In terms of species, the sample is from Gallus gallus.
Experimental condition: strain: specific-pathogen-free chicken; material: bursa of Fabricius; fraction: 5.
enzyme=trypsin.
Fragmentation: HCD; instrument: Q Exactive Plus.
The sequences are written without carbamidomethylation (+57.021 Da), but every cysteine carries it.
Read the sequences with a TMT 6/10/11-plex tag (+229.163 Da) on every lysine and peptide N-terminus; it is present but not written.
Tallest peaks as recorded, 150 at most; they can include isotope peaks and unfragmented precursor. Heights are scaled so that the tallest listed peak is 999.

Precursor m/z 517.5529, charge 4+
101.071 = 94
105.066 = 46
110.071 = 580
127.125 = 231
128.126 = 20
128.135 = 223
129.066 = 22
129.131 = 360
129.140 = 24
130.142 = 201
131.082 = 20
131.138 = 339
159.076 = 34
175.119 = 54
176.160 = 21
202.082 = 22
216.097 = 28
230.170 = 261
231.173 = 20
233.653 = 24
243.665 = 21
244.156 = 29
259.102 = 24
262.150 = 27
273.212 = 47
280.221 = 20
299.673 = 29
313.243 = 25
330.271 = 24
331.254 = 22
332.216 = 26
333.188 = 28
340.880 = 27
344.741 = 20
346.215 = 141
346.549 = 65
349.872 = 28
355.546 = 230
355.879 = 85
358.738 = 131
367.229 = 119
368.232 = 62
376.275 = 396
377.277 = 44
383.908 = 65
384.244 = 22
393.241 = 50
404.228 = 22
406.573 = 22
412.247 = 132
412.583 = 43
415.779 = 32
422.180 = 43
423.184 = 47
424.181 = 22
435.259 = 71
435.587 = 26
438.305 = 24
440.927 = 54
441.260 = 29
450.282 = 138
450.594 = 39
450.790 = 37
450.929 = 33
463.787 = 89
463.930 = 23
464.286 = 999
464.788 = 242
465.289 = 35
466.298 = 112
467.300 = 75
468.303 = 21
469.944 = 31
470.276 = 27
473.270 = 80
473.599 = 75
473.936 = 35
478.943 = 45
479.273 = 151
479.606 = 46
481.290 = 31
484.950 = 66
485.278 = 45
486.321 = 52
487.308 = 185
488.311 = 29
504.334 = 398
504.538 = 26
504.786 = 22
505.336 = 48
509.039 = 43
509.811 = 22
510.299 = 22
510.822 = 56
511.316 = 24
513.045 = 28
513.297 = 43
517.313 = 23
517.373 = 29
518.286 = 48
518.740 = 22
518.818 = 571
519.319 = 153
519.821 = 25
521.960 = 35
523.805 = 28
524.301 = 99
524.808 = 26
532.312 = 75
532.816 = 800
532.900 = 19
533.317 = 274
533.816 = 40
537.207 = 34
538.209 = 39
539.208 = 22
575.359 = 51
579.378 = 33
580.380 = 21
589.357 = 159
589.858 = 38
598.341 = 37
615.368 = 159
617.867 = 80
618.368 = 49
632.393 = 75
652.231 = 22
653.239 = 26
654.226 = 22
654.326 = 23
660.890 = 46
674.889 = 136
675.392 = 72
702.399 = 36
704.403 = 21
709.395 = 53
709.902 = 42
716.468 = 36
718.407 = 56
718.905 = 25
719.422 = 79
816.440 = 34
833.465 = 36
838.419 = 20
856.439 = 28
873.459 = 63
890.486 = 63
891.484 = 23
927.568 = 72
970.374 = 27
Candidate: KEPNHLGNSQQK, 99%
Elemental formula: C81[13C]12H154N23[15N]3O26; Calculated monoisotopic mass: 2066.1841 Da; Bonds covered: 9 of 11
Explained peaks: 376.275 is y1 +K; 504.334 is y2 +Q; 632.393 is y3 +Q; 719.422 is y4 +S; 833.465 is y5 +N; 890.486 is y6 +G; 716.468 is b2 +KE; 358.738 is b2^2+; 927.568 is b4 +PN; 464.286 is b4^2+; 532.816 is b5^2+ +H; 355.546 is b5^3+; 589.357 is b6^2+ +L; 393.241 is b6^3+; 617.867 is b7^2+ +G; 412.247 is b7^3+; 674.889 is b8^2+ +N; 718.407 is b9^2+ +S; 479.273 is b9^3+; 521.960 is b10^3+ +Q; 486.321 is y2-H2O; 487.308 is y2-NH3; 244.156 is y2-NH3^2+; 615.368 is y3-NH3; 702.399 is y4-NH3; 816.440 is y5-NH3; 873.459 is y6-NH3; 523.805 is b5-H2O^2+; 524.301 is b5-NH3^2+; 709.395 is b9-H2O^2+; 513.045 is precursor-H2O^4+; 513.297 is precursor-NH3^4+; 202.082 is internal-NS; 216.097 is internal-SQ; 259.102 is internal-GNS; 101.071 is imm Q; 110.071 is imm H; 230.170 is cleaved tag; 127.125 is reporter; 128.126 is reporter; 128.135 is reporter; 129.131 is reporter; 129.140 is reporter; 130.142 is reporter; 131.138 is reporter; 231.173 is cleaved tag M+1; 355.879 is b5^3+ M+1; 377.277 is y1 M+1; 412.583 is b7^3+ M+1; 464.788 is b4^2+ M+1; 465.289 is b4^2+ M+2; 479.606 is b9^3+ M+1; 488.311 is y2-NH3 M+1; 505.336 is y2 M+1; 524.808 is b5-NH3^2+ M+1; 533.317 is b5^2+ M+1; 533.816 is b5^2+ M+2; 589.858 is b6^2+ M+1; 618.368 is b7^2+ M+1; 675.392 is b8^2+ M+1; 709.902 is b9-H2O^2+ M+1; 718.905 is b9^2+ M+1; 891.484 is y6 M+1